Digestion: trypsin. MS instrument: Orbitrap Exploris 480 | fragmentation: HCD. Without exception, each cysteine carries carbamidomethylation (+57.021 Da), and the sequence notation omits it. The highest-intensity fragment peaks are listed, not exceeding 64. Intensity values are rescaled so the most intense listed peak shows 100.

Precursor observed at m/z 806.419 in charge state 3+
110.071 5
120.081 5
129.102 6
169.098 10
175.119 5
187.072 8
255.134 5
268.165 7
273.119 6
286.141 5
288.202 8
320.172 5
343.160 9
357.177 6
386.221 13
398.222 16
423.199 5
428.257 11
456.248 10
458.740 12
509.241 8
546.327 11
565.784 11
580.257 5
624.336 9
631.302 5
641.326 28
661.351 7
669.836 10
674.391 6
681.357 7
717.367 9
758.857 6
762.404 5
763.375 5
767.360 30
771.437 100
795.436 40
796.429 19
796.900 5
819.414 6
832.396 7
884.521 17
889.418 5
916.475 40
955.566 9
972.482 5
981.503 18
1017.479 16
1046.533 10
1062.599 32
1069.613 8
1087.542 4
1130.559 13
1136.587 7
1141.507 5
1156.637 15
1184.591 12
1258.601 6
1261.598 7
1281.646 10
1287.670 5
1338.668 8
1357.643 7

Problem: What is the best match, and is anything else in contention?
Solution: RYPATGAN(+0.98)GQLMSNALPSGLELR
ID confidence: almost certain, 98%

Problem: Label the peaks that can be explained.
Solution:
* 169.098 = int PA
* 175.119 = y1
* 187.072 = int AN(+0.98)
* 273.119 = int SNA
* 288.202 = y2
* 320.172 = b2
* 386.221 = y7(2+)
* 509.241 = b10(2+)
* 565.784 = b11(2+)
* 631.302 = b12(2+)
* 674.391 = y6
* 717.367 = b7
* 767.360 = b15(2+)
* 771.437 = y7
* 832.396 = b8
* 884.521 = y8
* 889.418 = b9
* 955.566 = y9
* 1017.479 = b10
* 1069.613 = y10
* 1130.559 = b11
* 1156.637 = y11
* 1261.598 = b12
* 1287.670 = y12

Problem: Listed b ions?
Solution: b2, b7, b8, b9, b10, b11, b12 and b15.

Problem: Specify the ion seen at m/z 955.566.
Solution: The peak at m/z 955.566 comes from y9, that is, the last 9 residues (ALPSGLELR), charge 1+.

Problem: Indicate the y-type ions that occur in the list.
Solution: y1, y2, y6, y7, y8, y9, y10, y11 and y12.